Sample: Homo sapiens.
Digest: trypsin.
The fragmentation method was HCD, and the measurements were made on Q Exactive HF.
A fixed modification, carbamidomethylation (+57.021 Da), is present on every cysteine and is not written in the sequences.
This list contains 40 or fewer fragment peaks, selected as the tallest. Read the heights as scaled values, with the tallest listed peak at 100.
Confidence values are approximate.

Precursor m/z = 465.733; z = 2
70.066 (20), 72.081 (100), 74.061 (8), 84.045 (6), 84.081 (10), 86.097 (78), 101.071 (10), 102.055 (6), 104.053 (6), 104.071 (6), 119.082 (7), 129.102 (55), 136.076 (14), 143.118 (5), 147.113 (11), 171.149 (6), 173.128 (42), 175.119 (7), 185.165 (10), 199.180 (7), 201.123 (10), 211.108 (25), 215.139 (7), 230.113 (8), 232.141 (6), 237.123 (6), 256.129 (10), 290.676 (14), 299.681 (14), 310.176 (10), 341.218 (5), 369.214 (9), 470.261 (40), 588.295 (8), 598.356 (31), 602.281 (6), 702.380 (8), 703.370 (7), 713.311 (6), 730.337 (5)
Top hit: SLQYEYK
Match confidence: 0.95
Chemical formula: C43H63N9O14 | Calculated monoisotopic mass: 929.4494 Da | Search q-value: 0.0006 | Taxon: Homo sapiens
Fragment annotation: 147.113: y1; 310.176: y2; 602.281: y4; 730.337: y5; 201.123: b2; 129.102: y1-H2O; 713.311: y5-NH3; 173.128: a2; 84.045: E-H2O immonium; 84.081: K-NH3 immonium; 86.097: L/I immonium; 101.071: Q immonium; 102.055: E immonium; 136.076: Y immonium